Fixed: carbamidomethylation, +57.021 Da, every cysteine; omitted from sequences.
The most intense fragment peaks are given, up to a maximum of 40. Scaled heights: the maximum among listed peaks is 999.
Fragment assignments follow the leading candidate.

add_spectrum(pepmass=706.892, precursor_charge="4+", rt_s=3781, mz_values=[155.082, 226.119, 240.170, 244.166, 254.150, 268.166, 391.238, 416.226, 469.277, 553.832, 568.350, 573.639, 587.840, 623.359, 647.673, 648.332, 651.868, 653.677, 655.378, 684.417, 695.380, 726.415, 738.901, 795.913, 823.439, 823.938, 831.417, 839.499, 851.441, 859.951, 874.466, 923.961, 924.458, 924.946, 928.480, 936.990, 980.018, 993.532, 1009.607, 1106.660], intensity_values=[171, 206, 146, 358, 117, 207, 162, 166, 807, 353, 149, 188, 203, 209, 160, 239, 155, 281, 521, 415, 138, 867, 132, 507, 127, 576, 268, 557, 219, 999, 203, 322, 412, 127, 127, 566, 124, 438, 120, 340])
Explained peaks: int PG (155.082) | int QP (226.119) | y2 (244.166) | int PGL (268.166) | b7 2+ (391.238) | y4 (469.277) | y11 2+ (553.832) | y5 (568.350) | b17 3+ (573.639) | b11 2+ (587.840) | b12 2+ (623.359) | b13 2+ (651.868) | y6 (655.378) | b6 (684.417) | b14 2+ (695.380) | y7 (726.415) | b15 2+ (738.901) | y8 (839.499) | b17-NH3 2+ (851.441) | b17 2+ (859.951) | b19-NH3 2+ (928.480) | b19 2+ (936.990) | b20 2+ (993.532) | y10 (1009.607) | y11 (1106.660)
What it could be:
* KRATVQPPPQAAGSSNQPGLLASVPQPK [0.99]
Mods: none; Molecular formula: C123H206N38O38; Matched intensity: 70%; Backbone bonds with an ion: 16 of 27; Taxon: Homo sapiens; Neutral mass: 2823.539 Da

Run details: Sample from Homo sapiens. The sample: material: cultured breast cancer cells. Proteolysis was carried out with trypsin. For these spectra the fragmentation method was HCD.